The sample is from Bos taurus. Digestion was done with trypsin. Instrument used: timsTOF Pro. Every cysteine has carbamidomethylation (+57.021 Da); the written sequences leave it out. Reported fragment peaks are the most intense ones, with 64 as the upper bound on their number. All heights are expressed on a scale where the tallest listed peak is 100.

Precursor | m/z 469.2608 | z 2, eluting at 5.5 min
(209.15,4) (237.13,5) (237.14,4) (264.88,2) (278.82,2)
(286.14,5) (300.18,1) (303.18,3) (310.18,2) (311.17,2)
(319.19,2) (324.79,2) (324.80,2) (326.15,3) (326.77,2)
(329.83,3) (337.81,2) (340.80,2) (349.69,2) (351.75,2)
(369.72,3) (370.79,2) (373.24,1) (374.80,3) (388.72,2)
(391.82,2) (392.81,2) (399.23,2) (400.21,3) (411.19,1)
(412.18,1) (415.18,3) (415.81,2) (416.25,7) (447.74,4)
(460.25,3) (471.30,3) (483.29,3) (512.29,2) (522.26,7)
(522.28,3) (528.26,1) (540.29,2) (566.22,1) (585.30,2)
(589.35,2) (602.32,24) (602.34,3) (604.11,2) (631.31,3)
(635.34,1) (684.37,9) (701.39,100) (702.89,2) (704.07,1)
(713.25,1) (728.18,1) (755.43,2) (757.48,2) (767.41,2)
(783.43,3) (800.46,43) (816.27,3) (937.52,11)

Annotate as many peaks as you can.
303.18	y2 +QR
416.25	y3 +I
602.32	y5 +GE
701.39	y6 +V
800.46	y7 +V
237.13	b2 +HV
522.26	b5 +VGE
399.23	y3-NH3
585.30	y5-NH3
684.37	y6-NH3
783.43	y7-NH3
460.25	prec-H2O++
937.52	prec

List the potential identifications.
* HVVGEIQR (very high, 99%)

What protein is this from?
Galactokinase (GALK1, A6H768), residues 280 to 287.

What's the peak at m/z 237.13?
m/z 237.13 corresponds to b2, i.e. the first 2 residues (HV), charge 1+.